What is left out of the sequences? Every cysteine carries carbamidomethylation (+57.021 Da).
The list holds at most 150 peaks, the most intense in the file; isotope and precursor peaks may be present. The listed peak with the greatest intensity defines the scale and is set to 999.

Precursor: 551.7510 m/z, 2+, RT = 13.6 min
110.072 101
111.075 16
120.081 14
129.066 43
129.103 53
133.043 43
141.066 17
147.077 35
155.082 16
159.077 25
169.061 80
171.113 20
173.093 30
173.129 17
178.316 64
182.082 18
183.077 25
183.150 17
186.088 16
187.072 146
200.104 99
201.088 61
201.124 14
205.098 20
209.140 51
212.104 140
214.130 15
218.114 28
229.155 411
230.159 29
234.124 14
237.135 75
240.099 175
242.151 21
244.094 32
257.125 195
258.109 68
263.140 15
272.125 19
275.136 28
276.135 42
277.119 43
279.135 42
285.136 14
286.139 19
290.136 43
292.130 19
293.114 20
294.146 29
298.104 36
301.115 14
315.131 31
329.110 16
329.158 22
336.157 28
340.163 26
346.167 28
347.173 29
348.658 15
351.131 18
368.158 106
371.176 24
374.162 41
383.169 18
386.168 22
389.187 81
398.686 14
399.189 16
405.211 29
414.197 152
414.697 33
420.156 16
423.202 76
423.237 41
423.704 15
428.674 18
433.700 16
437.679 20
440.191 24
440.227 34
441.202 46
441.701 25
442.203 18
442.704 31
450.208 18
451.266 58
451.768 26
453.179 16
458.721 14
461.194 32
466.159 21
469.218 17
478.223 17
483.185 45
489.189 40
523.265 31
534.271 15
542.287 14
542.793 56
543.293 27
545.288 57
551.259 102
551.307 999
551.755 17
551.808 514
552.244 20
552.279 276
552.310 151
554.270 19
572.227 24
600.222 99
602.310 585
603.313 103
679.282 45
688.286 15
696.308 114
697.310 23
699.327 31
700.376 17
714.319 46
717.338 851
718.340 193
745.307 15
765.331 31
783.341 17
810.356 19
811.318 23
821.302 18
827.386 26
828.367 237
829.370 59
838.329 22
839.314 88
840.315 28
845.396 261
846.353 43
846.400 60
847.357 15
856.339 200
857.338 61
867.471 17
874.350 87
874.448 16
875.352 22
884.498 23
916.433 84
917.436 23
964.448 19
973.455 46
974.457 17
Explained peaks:
229.155: y2
389.187: y3
545.288: y4
602.310: y5
717.338: y6
845.396: y7
423.202: y7++
916.433: y8
458.721: y8++
973.455: y9
187.072: b2
258.109: b3
386.168: b4
714.319: b7
874.350: b8
437.679: b8++
371.176: y3-H2O
828.367: y7-NH3
450.208: y8-NH3++
169.061: b2-H2O
240.099: b3-H2O
368.158: b4-H2O
483.185: b5-H2O
696.308: b7-H2O
348.658: b7-H2O++
856.339: b8-H2O
428.674: b8-H2O++
159.077: a2
846.353: a8
551.755: precursor++
129.066: int. GA
200.104: int. AQ
214.130: int. GR
244.094: int. QN[Deamidated]
257.125: int. GAQ
301.115: int. QN[Deamidated]G
315.131: int. AQN[Deamidated]
329.158: int. N[Deamidated]GR
374.162: int. GRC
489.189: int. N[Deamidated]GRC
133.043: imm C(cam)
230.159: y2 isotope
423.704: y7++ isotope
603.313: y5 isotope
697.310: b7-H2O isotope
718.340: y6 isotope
829.370: y7-NH3 isotope
846.400: y7 isotope
847.357: a8 isotope
857.338: b8-H2O isotope
875.352: b8 isotope
917.436: y8 isotope
974.457: y9 isotope
Proposed peptides: {"EGAQN[Deamidated]GRCPL": "very strong"}
Bonds covered: 8 of 9; Source protein: Polymeric immunoglobulin receptor (PIGR, P01833); Residues: 388-397; Measured neutral mass: 1101.487 Da

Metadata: The analysed material came from Homo sapiens. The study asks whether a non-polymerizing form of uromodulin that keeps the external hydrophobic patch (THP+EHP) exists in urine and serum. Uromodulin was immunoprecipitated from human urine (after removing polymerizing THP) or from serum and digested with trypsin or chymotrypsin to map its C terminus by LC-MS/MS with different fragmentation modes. Immunoprecipitation with anti-THP+EHP antibody; urea denaturation, TCEP reduction, chloroacetamide alkylation, PNGase F deglycosylation, trypsin/LysC or chymotrypsin digestion, C18 cleanup; Orbitrap Fusion Lumos (CID or EThcD) or Exploris 480 with FAIMS. Conditions of this sample: method: Orbitrap Fusion Lumos, chymotrypsin digest, EThcD. The peptides come from proteins digested with chymotrypsin. Dissociation method: HCD.